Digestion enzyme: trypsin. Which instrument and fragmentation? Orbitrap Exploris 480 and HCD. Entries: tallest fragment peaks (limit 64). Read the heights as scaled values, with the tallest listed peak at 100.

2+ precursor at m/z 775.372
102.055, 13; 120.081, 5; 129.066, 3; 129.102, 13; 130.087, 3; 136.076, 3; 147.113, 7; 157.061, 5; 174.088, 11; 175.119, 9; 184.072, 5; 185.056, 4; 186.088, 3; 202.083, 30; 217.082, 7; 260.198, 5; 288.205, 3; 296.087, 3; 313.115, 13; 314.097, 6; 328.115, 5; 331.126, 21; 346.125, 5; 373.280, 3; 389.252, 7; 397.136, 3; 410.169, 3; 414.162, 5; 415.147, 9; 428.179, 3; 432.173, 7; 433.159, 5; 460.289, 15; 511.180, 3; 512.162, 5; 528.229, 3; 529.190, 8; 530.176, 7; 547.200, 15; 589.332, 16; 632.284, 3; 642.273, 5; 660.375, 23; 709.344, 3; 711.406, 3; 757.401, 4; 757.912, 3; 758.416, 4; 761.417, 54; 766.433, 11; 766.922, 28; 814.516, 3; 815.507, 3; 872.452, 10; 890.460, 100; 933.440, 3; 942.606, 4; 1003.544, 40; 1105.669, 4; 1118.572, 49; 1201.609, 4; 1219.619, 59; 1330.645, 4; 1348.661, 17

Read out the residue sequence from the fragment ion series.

Precursor neutral mass is 1548.729 Da (m/z 775.372, charge state 2+).

y fragments, read from the C-terminus, starting with one water and one proton (19.018):
y1 175.119: +156.101 = R
y2 288.205: +113.086 = L/I
y3 389.252: +101.047 = T
y4 460.289: +71.037 = A
y5 589.332: +129.043 = E
y6 660.375: +71.043 = A
y7 761.417: +101.042 = T
y8 890.460: +129.043 = E
y9 1003.544: +113.084 = L/I
y10 1118.572: +115.028 = D
y11 1219.619: +101.047 = T
y12 1348.661: +129.042 = E
MH+ minus the last y ion: 201.08 = a gap (could be N + S, in either order)

Stepping through the b ions from the N-terminus, beginning from a proton (1.007):
b2 202.083: +201.076 = a gap (could be N + S, in either order)
b3 331.126: +129.043 = E
b4 432.173: +101.047 = T
b5 547.200: +115.027 = D

The steps fix <gap 201.076>ETDLETAEATLR, where a mass stands for residues that they leave open. L stands for leucine or isoleucine, which have the same mass.

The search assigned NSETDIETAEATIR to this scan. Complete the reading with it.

- NS: calculated 201.075, observed 201.076
Its calculated mass is 1548.727 Da, and the precursor gives 1548.729.

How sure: 0.99
Explained peaks:
102.055 → imm(E)
174.088 → a2
175.119 → y1
184.072 → b2-H2O
185.056 → b2-NH3
202.083 → b2
217.082 → int SE
288.205 → y2
313.115 → b3-H2O
314.097 → b3-NH3
328.115 → int ETD-H2O
331.126 → b3
346.125 → int ETD
389.252 → y3
414.162 → b4-H2O
415.147 → b4-NH3
432.173 → b4
433.159 → int SETD
460.289 → y4
529.190 → b5-H2O
530.176 → b5-NH3
547.200 → b5
589.332 → y5
642.273 → b6-H2O
660.375 → y6
709.344 → y13-H2O++
761.417 → y7
872.452 → y8-H2O
890.460 → y8
1003.544 → y9
1118.572 → y10
1201.609 → y11-H2O
1219.619 → y11
1330.645 → y12-H2O
1348.661 → y12